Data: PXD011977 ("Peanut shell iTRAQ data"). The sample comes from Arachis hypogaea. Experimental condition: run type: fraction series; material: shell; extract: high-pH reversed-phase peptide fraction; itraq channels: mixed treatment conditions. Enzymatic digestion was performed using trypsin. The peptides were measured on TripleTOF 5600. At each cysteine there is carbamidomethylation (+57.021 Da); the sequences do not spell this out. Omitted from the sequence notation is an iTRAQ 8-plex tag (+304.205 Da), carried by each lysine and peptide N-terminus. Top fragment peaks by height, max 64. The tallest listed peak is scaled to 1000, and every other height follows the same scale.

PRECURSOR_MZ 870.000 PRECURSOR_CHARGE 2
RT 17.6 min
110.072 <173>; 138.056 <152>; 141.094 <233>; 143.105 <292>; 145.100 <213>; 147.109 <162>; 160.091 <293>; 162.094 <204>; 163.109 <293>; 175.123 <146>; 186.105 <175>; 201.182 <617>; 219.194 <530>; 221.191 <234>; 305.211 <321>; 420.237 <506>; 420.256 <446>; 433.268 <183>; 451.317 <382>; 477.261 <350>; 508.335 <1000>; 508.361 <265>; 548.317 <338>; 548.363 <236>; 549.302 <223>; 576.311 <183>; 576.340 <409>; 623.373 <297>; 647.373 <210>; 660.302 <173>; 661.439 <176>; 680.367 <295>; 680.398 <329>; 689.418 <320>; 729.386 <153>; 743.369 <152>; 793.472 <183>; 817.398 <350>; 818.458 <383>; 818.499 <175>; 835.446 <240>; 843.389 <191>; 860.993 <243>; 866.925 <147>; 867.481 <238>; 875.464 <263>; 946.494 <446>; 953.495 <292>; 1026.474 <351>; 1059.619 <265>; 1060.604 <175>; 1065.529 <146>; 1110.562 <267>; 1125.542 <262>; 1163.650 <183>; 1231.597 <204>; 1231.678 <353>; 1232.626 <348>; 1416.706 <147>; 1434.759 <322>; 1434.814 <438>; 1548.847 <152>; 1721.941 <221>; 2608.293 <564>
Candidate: DGVLEQIGN(+0.98)GK
Estimated probability: 99%
Modified residues: deamidation on N9
Share of listed intensity explained: 28%
Backbone bonds with an ion: 10 of 10
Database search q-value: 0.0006
Source protein: Glyoxylate/succinic semialdehyde reductase (Ahy_A02g009788, A0A445EID0)
Residues: 78-88
Neutral mass: 1737.985 Da
Residues whose order the peaks leave open: none
Fragment matches:
mz,ion
451.317,y1
508.335,y2
623.373,y3
680.398,y4
793.472,y5
1163.650,y8
420.237,b1
477.261,b2
576.340,b3
689.418,b4
818.458,b5
1059.619,b7
860.993,parent-H2O++
305.211,cleaved tag